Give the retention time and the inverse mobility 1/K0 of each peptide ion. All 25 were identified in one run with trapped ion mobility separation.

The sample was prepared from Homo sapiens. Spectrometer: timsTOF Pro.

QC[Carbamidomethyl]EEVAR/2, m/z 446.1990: 2.1 min, 1/K0 0.830
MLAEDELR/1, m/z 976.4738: 38.2 min, 1/K0 1.314
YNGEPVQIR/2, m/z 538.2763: 32.5 min, 1/K0 0.873
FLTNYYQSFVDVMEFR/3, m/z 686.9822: 102.4 min, 1/K0 0.943
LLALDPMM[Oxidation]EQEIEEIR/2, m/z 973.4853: 86.3 min, 1/K0 1.202
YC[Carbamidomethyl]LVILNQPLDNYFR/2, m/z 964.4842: 93.5 min, 1/K0 1.168
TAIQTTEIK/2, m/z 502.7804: 28.0 min, 1/K0 0.863
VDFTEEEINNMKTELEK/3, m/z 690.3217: 67.4 min, 1/K0 0.926
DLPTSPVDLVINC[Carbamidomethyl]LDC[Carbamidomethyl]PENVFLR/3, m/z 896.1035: 110.1 min, 1/K0 1.067
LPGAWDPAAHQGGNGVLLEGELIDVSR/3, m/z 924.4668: 81.7 min, 1/K0 1.034
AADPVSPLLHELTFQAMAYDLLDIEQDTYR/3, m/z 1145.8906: 110.4 min, 1/K0 1.109
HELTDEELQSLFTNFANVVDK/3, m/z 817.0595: 101.3 min, 1/K0 0.955
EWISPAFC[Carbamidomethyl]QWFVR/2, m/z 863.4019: 94.5 min, 1/K0 1.094
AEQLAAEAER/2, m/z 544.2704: 23.7 min, 1/K0 0.867
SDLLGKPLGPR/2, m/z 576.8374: 38.6 min, 1/K0 0.923
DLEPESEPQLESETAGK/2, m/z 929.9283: 47.3 min, 1/K0 1.110
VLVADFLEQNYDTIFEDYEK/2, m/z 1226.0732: 104.1 min, 1/K0 1.321
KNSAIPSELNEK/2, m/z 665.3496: 26.5 min, 1/K0 0.954
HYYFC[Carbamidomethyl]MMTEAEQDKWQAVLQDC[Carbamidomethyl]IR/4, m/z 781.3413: 82.4 min, 1/K0 1.012
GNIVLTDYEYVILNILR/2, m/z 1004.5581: 111.9 min, 1/K0 1.210
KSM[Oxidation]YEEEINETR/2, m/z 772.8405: 25.7 min, 1/K0 1.027
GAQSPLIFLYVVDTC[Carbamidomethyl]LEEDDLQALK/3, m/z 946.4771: 112.6 min, 1/K0 1.089
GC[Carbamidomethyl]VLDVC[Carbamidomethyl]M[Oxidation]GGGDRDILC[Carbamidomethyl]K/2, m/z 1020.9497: 50.9 min, 1/K0 1.219
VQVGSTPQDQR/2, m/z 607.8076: 20.6 min, 1/K0 0.903
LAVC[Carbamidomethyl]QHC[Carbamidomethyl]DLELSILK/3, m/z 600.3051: 63.4 min, 1/K0 0.870